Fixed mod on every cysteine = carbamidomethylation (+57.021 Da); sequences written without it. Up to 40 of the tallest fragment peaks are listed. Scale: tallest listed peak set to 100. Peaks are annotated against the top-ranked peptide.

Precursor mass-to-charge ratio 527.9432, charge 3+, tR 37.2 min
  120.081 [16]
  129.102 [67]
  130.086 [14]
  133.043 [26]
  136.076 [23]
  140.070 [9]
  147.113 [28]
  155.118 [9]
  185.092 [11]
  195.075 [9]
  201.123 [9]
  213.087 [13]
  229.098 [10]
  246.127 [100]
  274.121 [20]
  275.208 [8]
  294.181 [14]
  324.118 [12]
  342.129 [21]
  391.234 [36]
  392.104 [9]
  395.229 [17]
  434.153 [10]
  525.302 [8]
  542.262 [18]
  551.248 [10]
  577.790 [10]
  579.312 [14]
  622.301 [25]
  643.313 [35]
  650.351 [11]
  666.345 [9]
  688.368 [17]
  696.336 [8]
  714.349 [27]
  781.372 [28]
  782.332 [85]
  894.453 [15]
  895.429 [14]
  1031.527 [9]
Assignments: y1-H2O at 129.102; y1 at 147.113; y6 at 781.372; imm(Y) at 136.076; b6 at 688.368; imm(F) at 120.081; y7 at 894.453; y1-NH3 at 130.086; y9++ at 577.790; y5 at 666.345; b5 at 525.302; y2 at 275.208
Best hit: AKVQ[+0.9840]PYLDDFQ[+0.9840]KK
Confidence: 70%
Observed mass: 1580.808 Da

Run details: Sample origin: Homo sapiens. Conditions of this sample: material: depleted plasma; treatment: adalimumab; clinical group: axial spondyloarthritis, non-responder. Proteolytic enzyme: trypsin. The instrument was Q Exactive HF.